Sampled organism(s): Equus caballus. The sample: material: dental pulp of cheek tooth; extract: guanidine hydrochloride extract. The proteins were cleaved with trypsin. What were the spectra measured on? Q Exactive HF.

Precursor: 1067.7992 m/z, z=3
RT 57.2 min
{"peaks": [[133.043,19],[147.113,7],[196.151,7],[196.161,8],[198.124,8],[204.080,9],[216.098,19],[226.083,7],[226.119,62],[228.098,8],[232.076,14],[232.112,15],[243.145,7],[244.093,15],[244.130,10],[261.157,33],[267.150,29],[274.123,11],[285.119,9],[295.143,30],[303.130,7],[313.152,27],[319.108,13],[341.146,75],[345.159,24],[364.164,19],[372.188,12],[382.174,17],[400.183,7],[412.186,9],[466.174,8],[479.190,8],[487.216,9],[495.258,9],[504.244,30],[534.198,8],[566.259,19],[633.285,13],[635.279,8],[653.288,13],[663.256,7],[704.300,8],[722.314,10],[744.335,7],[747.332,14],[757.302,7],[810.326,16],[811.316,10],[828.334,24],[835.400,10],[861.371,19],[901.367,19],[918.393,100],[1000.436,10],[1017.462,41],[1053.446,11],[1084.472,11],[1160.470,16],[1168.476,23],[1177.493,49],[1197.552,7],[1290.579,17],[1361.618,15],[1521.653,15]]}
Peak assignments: y1 at 147.113 | y2 at 261.157 | y4 at 504.244 | y5 at 633.285 | y6 at 747.332 | y7 at 861.371 | y8 at 918.393 | y9 at 1017.462 | y10 at 1177.493 | y11 at 1290.579 | y12 at 1361.618 | y13 at 1521.653 | b2 at 295.143 | b3 at 382.174 | b6 at 757.302 | b7 at 828.334 | b10 at 1053.446 | b11 at 1168.476 | y2-H2O at 243.145 | y2-NH3 at 244.130 | y3-H2O at 372.188 | y4-NH3 at 487.216 | y8-NH3 at 901.367 | y9-NH3 at 1000.436 | y10-NH3 at 1160.470 | b3-H2O at 364.164 | b7-H2O at 810.326 | b7-NH3 at 811.316 | a2 at 267.150 | int(PQ-CO) at 198.124 | int(C(cam)A-CO) at 204.080 | int(SQ) at 216.098 | int(NE-H2O) at 226.083 | int(PQ) at 226.119 | int(C(cam)A) at 232.076 | int(NE) at 244.093 | int(LC(cam)) at 274.123 | int(SQS-H2O) at 285.119 | int(SQS) at 303.130 | int(PQS) at 313.152 | int(SC(cam)A) at 319.108 | int(DPQ) at 341.146 | int(LC(cam)A) at 345.159 | int(PQSS) at 400.183 | int(ADPQ) at 412.186 | int(PGADPQ) at 566.259 | Imm-C(cam) at 133.043
Suggested sequence: FFSQSC(cam)APGADPQSSLC(cam)ALC(cam)VGNNENENK
Conf.: very strong, 99%
Molecular formula: C131H201N39O49S3; Monoisotopic mass: 3200.3597 Da; Mass error: +5.0 ppm; Source protein: Lactotransferrin (LTF, O77811); Protein positions: 492-520; Organism: Equus caballus; Observed mass: 3200.376 Da